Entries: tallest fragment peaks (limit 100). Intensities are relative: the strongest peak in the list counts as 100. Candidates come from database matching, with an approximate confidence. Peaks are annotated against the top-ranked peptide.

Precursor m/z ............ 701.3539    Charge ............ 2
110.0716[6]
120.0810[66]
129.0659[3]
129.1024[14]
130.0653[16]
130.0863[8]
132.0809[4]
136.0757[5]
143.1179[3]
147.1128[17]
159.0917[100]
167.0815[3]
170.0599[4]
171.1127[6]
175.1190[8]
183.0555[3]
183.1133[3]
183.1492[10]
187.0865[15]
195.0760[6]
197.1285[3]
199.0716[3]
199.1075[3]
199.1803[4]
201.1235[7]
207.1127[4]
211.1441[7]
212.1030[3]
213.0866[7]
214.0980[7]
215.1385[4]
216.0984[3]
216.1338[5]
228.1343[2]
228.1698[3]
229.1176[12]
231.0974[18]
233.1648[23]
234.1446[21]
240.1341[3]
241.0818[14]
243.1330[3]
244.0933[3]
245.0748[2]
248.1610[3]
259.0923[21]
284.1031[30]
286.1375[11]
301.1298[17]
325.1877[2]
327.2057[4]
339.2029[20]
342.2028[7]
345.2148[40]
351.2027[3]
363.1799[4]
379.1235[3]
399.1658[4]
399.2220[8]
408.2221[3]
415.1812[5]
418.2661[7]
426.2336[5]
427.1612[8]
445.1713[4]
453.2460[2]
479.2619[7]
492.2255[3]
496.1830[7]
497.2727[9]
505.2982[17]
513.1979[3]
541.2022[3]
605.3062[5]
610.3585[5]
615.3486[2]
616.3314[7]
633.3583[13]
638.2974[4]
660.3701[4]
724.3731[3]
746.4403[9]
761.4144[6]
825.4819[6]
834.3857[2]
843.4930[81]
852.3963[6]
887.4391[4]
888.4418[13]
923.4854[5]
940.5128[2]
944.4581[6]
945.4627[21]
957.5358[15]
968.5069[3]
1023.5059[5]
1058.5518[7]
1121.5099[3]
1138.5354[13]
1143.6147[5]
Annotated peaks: {"y1-H2O": 129.1024, "y1-NH3": 130.0863, "y1": 147.1128, "imm. W": 159.0917, "y2-H2O": 216.1338, "a2": 231.0974, "y2": 234.1446, "b2-H2O": 241.0818, "b2": 259.0923, "internal NPL": 325.1877, "internal PLQ": 339.2029, "y4": 418.2661, "internal PLQS": 426.2336, "b3-H2O": 427.1612, "b3": 445.1713, "internal NPLQ": 453.2460, "internal PLQSA": 497.2727, "y5": 505.2982, "b4-H2O": 541.2022, "internal PLQSAL": 610.3585, "y6-H2O": 615.3486, "y6-NH3": 616.3314, "y6": 633.3583, "y7": 746.4403, "y8-H2O": 825.4819, "y8": 843.4930, "y9-NH3": 940.5128, "y9": 957.5358, "y10": 1143.6147}
Matches:
1. EEWNPLQSALSK | 99%
Chemical formula: C62H96N16O21; Matched intensity: 45%; Backbone bonds with an ion: 9 of 11; Protein match: Xaa-Pro aminopeptidase ApepP (LOC118280984, A0A9R0EZF7); Location: 194-205; Protein's organism: Spodoptera frugiperda; Observed mass: 1400.693 Da

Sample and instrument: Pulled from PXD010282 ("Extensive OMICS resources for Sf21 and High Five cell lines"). Species in the dataset: Spodoptera frugiperda and Trichoplusia ni. Sample details: strain: Sf21; material: cells; extract: tryptic peptides, high pH reversed-phase prefractionated; method: MaxQuant Andromeda peak list, HCD FTMS. Cleavage enzyme: trypsin. The software merged each recognised isotope cluster into one peak at charge 1.